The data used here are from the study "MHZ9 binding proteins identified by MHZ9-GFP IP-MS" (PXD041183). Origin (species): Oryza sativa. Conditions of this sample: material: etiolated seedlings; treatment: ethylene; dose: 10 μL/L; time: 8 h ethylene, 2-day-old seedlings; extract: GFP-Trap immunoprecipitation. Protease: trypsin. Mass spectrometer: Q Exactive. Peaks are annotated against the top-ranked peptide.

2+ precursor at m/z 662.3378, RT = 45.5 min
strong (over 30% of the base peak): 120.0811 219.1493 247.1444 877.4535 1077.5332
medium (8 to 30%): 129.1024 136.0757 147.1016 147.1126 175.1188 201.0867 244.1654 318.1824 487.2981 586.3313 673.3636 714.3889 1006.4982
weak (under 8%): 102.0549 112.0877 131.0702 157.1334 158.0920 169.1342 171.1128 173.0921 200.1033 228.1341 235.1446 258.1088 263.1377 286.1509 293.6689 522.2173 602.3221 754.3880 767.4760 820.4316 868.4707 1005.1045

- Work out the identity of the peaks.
  immonium F (120.08) | a(2) (219.15) | y(10) (1077.53) | b(2) (247.14) | y(8) (877.45) | y(4) (487.30) | y(6) (673.36) | y(9) (1006.50) | int AE (201.09) | y(1) (175.12) | b(3) (318.18) | y(5) (602.32) | y(7) (820.43) | int AE-28 (173.09) | int AEG (258.11) | int VA (171.11) | y(1)-17 (158.09) | y(2)-17 (286.15) | immonium R-17 (112.09) | immonium E (102.05)

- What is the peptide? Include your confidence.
    FVAEGFADALQR: secure

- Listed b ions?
  b2 and b3.

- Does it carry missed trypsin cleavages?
  Zero.

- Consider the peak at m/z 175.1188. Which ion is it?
  For m/z 175.1188, the assignment is y(1): the last residue (R), charge 1+.

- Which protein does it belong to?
  Os10g0520600 protein (LOC_Os10g37630, Q9FWC4), residues 170 to 181 (not unique: other genes encoding it, 1).